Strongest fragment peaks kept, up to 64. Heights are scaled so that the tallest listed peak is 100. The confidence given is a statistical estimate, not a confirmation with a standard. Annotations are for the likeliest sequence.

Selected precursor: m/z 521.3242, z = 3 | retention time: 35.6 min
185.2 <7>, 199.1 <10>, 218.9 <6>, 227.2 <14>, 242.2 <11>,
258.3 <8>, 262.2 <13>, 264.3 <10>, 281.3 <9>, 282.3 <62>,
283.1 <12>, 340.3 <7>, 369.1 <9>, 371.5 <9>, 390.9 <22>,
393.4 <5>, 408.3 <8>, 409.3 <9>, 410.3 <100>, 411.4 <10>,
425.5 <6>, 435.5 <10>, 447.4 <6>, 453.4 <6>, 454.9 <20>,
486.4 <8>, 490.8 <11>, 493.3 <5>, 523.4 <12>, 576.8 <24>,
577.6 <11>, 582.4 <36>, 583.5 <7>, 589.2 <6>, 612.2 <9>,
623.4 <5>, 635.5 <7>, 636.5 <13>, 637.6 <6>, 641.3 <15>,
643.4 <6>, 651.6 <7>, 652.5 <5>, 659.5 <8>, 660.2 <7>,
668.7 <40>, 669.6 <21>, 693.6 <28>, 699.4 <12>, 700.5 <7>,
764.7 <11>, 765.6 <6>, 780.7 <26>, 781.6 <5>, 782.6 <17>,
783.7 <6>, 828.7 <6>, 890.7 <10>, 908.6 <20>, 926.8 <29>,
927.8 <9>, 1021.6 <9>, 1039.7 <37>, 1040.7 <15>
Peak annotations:
| m/z | ion |
|---|---|
| 185.2 | y1 +R[Label:13C(6)15N(4)] |
| 282.3 | y2 +P |
| 410.3 | y3 +Q |
| 523.4 | y4 +L |
| 636.5 | y5 +L |
| 693.6 | y6 +G |
| 780.7 | y7 +S |
| 390.9 | y7++ |
| 447.4 | y8++ +I |
| 490.8 | y9++ +S |
| 612.2 | y11++ +LE |
| 668.7 | y12++ +L |
| 227.2 | b2 +LL |
| 340.3 | b3 +L |
| 453.4 | b4 +L |
| 582.4 | b5 +E |
| 782.6 | b7 +SI |
| 435.5 | b8++ +S |
| 926.8 | b9 +G |
| 1039.7 | b10 +L |
| 576.8 | b11++ +L |
| 641.3 | b12++ +Q |
| 264.3 | y2-H2O |
| 659.5 | y12-H2O++ |
| 908.6 | b9-H2O |
| 454.9 | b9-H2O++ |
| 411.4 | y3 isotope |
| 583.5 | b5 isotope |
| 637.6 | y5 isotope |
| 781.6 | y7 isotope |
| 783.7 | b7 isotope |
| 927.8 | b9 isotope |
| 1040.7 | b10 isotope |
Assignment: LLLLESISGLLQPR[Label:13C(6)15N(4)]
Reliability: 99%
Could also be: nothing close
Elemental formula: C65[13C]6H126N14[15N]4O20; Calculated monoisotopic mass: 1560.9478 Da; Precursor mass error: +1.9 ppm; Matched intensity: 71%; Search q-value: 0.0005; Protein: Proline-, glutamic acid- and leucine-rich protein 1 (Pelp1, Q9DBD5); Location: 35-48; Measured neutral mass: 1560.951 Da

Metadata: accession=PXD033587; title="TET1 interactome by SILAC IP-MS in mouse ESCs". This one is from Mus musculus. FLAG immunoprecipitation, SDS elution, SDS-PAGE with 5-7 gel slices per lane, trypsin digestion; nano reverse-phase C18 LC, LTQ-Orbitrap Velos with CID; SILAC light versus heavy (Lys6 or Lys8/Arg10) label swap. Conditions of this sample: material: embryonic stem cells; silac mix: empty vector IP (light) vs Tet1 FLAG IP (heavy). Cleaved with trypsin. Precursors were fragmented using CID; instrument: LTQ Orbitrap Velos. Fragments were measured at unit resolution, so match them within 0.5 m/z.